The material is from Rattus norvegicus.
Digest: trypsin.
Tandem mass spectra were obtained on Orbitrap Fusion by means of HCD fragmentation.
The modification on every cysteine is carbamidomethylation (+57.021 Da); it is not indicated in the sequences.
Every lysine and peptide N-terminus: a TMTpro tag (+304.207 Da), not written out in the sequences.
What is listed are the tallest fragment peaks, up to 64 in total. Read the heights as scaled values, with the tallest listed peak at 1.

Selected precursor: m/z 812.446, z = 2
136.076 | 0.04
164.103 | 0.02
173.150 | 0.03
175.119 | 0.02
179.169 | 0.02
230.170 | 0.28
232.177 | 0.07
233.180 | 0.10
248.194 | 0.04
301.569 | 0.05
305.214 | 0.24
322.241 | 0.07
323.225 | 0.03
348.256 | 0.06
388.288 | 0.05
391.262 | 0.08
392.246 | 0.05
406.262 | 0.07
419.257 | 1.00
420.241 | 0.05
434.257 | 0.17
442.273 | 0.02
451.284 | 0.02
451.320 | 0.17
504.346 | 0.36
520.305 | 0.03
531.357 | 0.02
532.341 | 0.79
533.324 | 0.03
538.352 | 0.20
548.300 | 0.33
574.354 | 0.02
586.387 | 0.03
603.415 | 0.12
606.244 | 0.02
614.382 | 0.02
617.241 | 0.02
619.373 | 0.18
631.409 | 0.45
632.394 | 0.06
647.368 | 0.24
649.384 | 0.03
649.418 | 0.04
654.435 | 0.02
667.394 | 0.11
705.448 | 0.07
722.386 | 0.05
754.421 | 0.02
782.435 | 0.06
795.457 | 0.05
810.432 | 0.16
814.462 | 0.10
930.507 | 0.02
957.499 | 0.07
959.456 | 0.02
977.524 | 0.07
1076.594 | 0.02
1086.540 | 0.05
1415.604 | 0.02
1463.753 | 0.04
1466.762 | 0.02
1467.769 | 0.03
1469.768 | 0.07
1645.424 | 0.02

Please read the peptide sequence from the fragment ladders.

The precursor ion at m/z 812.446 carries charge 2+, so its neutral mass is 1622.877 Da.

With water plus a proton (19.018) as the starting point, the y ladder from the C-terminus reads:
y1 451.320: +432.302 = K(+304.21)
y2 538.352: +87.032 = S
y3 667.394: +129.042 = E
y4 814.462: +147.068 = F
y5 977.524: +163.062 = Y
y6 1076.594: +99.070 = V
What is left from the last y ion to MH+: 547.29 = a gap (could be D + Q, or E + N, or G + W, after taking off the terminal +304.21, in either order)

b series, N-terminal end first, starting from the mass of a proton (1.007):
b1 434.257: +433.250 = E with the terminal +304.21
b2 548.300: +114.043 = N
b3 647.368: +99.068 = V
b4 810.432: +163.064 = Y
b5 957.499: +147.067 = F
b6 1086.540: +129.041 = E
From the final b ion to the whole peptide (MH+ minus water): 519.33 = a gap (could be K(+304.21) + S, in either order)

Match: ENVYFESK, calculated mass 1622.880 Da.

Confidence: very high
Marked peaks:
451.320 y1
538.352 y2
667.394 y3
814.462 y4
977.524 y5
1076.594 y6
434.257 b1
548.300 b2
647.368 b3
810.432 b4
957.499 b5
1086.540 b6
649.384 y3-H2O
406.262 a1
520.305 a2
619.373 a3
782.435 a4
136.076 imm. Y
305.214 tag ion